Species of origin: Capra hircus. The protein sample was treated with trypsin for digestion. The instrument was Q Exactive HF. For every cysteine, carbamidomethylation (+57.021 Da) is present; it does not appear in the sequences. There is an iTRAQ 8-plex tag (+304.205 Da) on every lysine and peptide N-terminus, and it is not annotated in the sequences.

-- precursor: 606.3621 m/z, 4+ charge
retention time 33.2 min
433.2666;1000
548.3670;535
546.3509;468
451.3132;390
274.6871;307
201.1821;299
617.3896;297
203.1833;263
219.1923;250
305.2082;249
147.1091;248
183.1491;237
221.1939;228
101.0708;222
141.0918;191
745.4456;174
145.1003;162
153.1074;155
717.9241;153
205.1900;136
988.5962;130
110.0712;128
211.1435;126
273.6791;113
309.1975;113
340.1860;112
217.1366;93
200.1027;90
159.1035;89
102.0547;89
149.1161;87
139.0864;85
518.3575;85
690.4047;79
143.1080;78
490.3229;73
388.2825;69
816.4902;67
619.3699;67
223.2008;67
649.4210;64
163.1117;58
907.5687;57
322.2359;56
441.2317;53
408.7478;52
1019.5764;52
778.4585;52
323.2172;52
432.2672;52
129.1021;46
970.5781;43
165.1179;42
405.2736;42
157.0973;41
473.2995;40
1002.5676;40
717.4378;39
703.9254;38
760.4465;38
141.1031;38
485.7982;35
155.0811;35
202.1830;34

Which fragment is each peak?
[(451.3132, "y1"), (548.3670, "y2"), (274.6871, "y2 2+"), (649.4210, "y3"), (778.4585, "y4"), (988.5962, "y6"), (433.2666, "b1"), (546.3509, "b2"), (617.3896, "b3"), (745.4456, "b4"), (816.4902, "b5"), (1002.5676, "b7"), (717.9241, "b8 2+"), (760.4465, "y4-H2O"), (970.5781, "y6-H2O"), (485.7982, "y6-H2O 2+"), (405.2736, "a1"), (518.3575, "a2"), (183.1491, "PL-CO internal"), (200.1027, "AQ internal"), (211.1435, "PL internal"), (340.1860, "PLE internal"), (441.2317, "PLET internal"), (490.3229, "GK internal"), (619.3699, "EGK internal"), (690.4047, "AEGK internal"), (101.0708, "imm Q"), (102.0547, "imm E"), (305.2082, "whole tag")]

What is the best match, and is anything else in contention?
QLAQAEGKPLETPK (99%)

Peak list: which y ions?
y1, y2, y3, y4 and y6.

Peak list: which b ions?
b1, b2, b3, b4, b5, b7 and b8.

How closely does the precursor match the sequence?
Calculated m/z: 606.3663; error: -6.9 ppm.

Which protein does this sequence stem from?
Methionine--tRNA ligase, cytoplasmic (MARS1, A0A8C2S5D8), residues 875 to 888.